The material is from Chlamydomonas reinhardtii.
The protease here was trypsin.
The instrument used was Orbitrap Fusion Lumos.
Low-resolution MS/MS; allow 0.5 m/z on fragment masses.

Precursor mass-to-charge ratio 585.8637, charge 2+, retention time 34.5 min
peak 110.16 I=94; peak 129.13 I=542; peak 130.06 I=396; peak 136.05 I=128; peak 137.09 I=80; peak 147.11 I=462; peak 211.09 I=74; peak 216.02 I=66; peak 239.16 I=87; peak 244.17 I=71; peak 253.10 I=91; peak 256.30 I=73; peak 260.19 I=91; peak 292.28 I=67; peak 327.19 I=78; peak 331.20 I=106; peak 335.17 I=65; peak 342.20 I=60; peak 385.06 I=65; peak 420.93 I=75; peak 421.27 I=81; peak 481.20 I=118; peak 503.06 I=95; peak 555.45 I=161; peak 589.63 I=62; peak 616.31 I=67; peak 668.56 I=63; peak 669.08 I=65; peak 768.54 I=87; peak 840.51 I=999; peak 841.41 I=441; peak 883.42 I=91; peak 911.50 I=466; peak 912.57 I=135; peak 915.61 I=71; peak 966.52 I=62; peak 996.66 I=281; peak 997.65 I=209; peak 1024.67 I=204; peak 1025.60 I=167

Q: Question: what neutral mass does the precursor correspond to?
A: 1169.713 Da, i.e. (m/z − 1.00728) × 2.

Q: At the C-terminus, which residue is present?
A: K (lysine).

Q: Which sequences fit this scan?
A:
  VRISVLGDALK	0.99

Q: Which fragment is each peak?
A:
* 129.13 = y(1)-H2O
* 147.11 = y(1)
* 239.16 = b(2)-NH3
* 256.30 = b(2)
* 260.19 = y(2)
* 331.20 = y(3)
* 420.93 = b(8)++
* 555.45 = b(5)
* 616.31 = y(6)
* 668.56 = b(6)
* 840.51 = b(8)
* 841.41 = b(8) 13C
* 911.50 = b(9)
* 912.57 = b(9) 13C
* 915.61 = y(9)
* 996.66 = a(10)
* 1024.67 = b(10)
* 1025.60 = b(10) 13C